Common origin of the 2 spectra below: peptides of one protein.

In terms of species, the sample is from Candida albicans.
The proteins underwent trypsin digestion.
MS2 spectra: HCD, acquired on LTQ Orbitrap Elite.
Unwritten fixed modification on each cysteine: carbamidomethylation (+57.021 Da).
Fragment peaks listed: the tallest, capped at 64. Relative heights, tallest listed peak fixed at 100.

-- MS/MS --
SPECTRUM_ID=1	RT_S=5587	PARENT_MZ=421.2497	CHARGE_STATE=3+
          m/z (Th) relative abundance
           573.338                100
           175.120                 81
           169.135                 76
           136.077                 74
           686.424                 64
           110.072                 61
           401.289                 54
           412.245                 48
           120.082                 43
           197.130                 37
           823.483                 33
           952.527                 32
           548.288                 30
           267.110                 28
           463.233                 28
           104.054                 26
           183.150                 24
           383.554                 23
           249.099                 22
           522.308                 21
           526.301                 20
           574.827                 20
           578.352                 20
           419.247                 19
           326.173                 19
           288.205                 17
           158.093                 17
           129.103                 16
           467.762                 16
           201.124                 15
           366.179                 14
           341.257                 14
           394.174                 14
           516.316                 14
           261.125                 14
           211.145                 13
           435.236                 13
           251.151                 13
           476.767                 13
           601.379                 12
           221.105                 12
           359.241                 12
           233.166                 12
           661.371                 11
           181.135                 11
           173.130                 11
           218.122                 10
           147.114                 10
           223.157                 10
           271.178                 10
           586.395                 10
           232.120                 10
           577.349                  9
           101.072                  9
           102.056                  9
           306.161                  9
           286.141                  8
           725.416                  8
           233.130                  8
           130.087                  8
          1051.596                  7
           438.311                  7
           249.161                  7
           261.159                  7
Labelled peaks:
175.12  y1 +R
288.21  y2 +L
401.29  y3 +L
516.32  y4 +D
573.34  y5 +G
686.42  y6 +L
823.48  y7 +H
412.25  y7++
952.53  y8 +E
476.77  y8++
1051.60  y9 +V
526.30  y9++
574.83  y10++ +P
383.55  y10+++
211.15  b2 +IP
158.09  y1-NH3
271.18  y2-NH3
467.76  y8-H2O++
183.15  a2
169.14  int. PV-CO
197.13  int. PV
223.16  int. HL-CO
249.10  int. EH-H2O
251.15  int. HL
267.11  int. EH
286.14  int. LGD
326.17  int. PVE
366.18  int. VEH
463.23  int. PVEH
102.06  Imm-E
110.07  Imm-H
Rank 1: IPVEHLGDLLR [0.99]

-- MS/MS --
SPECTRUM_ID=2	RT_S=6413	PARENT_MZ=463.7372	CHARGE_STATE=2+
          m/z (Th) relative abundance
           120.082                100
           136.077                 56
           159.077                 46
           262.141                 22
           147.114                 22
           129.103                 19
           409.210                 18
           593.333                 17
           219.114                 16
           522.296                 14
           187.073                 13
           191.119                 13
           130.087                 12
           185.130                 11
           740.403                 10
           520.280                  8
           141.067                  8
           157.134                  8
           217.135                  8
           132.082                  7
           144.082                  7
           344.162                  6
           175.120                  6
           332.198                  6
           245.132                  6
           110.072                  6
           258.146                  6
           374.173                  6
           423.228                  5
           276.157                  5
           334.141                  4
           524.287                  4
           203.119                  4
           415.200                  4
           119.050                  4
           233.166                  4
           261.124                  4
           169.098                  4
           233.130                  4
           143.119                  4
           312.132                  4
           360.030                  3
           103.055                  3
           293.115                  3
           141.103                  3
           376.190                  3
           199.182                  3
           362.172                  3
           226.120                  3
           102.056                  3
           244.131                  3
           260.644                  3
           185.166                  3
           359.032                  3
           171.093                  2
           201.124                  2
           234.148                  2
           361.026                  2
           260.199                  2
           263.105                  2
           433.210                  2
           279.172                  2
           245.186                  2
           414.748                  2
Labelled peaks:
147.11  y1 +K
262.14  y2 +D
409.21  y3 +F
522.30  y4 +L
593.33  y5 +A
740.40  y6 +F
187.07  b2 +DA
334.14  b3 +F
129.10  y1-H2O
130.09  y1-NH3
244.13  y2-H2O
159.08  a2
157.13  int. AL-CO
185.13  int. AL
191.12  int. AF-CO
219.11  int. AF
263.11  int. FD
332.20  int. FAL
376.19  int. LFD
120.08  Imm-F
Rank 1: DAFALFDK [0.99]

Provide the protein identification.
Mlc1p (MLC1, A0A1D8PSE1).

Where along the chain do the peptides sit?
DAFALFDK (10-17), IPVEHLGDLLR (23-33).

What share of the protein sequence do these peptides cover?
covered=19; length=143 residues; coverage=13%